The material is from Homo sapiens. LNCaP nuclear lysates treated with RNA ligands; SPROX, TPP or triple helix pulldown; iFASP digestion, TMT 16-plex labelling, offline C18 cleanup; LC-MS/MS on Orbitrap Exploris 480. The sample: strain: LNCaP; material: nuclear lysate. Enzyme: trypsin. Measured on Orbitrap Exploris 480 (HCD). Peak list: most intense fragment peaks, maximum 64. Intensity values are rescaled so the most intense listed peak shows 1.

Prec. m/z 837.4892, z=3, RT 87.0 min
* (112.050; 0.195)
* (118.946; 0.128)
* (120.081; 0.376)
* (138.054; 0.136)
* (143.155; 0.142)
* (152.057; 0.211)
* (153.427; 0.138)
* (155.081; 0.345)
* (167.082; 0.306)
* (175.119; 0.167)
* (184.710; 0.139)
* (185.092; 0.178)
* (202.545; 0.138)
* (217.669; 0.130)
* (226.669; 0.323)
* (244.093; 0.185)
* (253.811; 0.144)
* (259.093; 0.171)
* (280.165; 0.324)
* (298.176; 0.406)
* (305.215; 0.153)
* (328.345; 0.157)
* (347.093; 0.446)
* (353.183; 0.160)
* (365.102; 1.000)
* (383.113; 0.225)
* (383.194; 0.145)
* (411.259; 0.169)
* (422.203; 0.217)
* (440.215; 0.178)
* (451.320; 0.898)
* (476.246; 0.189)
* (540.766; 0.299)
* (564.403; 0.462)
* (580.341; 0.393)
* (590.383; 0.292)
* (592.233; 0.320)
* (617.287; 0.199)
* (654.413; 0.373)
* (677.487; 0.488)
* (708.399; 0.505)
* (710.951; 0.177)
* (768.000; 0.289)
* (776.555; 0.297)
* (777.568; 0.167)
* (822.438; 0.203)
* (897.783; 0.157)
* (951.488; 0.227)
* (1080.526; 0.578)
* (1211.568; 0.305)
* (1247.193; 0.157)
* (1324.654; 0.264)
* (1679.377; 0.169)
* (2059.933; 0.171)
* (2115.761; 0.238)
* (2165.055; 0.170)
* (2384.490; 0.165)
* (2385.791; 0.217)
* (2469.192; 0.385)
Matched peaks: imm(F) = 120.081; int. LPS-H2O = 280.165; int. LPS = 298.176; whole tag = 305.215; int. LPSI = 411.259; y1+ = 451.320; y2+ = 564.403; b3+ = 580.341; y3+ = 677.487; b4+ = 708.399; y4+ = 776.555; b5+ = 822.438; b6+ = 951.488; b7+ = 1080.526; b8+ = 1211.568; b9+ = 1324.654
Best match: (+304.21)-FGAQNEEMLPSILVLLK(+304.21) (prob. 0.99)
Mass error: -0.7 ppm
Share of listed intensity explained: 38%
Bond coverage: 11 of 16
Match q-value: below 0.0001
Organism: Homo sapiens
Order taken from the database: F1-A3, P10-L13